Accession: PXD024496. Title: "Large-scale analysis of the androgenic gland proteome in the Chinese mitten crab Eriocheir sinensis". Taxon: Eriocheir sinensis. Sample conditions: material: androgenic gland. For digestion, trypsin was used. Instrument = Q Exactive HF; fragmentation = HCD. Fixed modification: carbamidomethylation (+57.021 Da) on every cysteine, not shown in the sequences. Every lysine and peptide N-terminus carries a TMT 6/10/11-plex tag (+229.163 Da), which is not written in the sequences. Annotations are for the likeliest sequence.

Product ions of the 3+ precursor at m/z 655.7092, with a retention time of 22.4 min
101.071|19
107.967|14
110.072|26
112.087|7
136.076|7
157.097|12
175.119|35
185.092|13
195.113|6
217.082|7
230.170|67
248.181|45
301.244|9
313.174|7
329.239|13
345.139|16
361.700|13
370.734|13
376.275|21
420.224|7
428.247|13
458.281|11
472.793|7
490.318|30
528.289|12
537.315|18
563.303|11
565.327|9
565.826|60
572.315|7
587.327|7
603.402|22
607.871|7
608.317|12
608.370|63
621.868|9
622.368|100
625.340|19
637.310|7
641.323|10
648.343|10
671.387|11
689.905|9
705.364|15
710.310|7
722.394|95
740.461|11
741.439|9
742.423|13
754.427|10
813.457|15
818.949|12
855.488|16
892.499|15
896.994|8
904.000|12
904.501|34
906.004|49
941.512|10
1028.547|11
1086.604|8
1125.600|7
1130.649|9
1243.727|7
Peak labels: [(101.071, "imm Q"), (112.087, "imm R-NH3"), (175.119, "y1"), (195.113, "int(PP)"), (230.170, "whole tag"), (301.244, "a1"), (313.174, "y5++"), (329.239, "b1"), (361.700, "y6++"), (420.224, "int(PPPQ)"), (458.281, "b2"), (472.793, "b4++"), (528.289, "y4"), (537.315, "b5++"), (565.826, "b6++"), (587.327, "b3"), (608.317, "y5-NH3"), (622.368, "b7++"), (625.340, "y5"), (689.905, "y10++"), (705.364, "y6-NH3"), (722.394, "y6"), (754.427, "y11++"), (818.949, "y12++"), (892.499, "y8"), (1130.649, "b6"), (1243.727, "b7")]
ID: VEEKEGIPPPQQR (99%)
Formula: C81[13C]8H147N21[15N]2O26
Mass error: -2.0 ppm
Explained intensity: 50%
Cleavages seen: 10 of 12
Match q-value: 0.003
Source protein: Ubiquitin-like protein NEDD8 (NEDD8, A0A3T0JLT4)
Protein positions: 30-42
Neutral mass: 1964.106 Da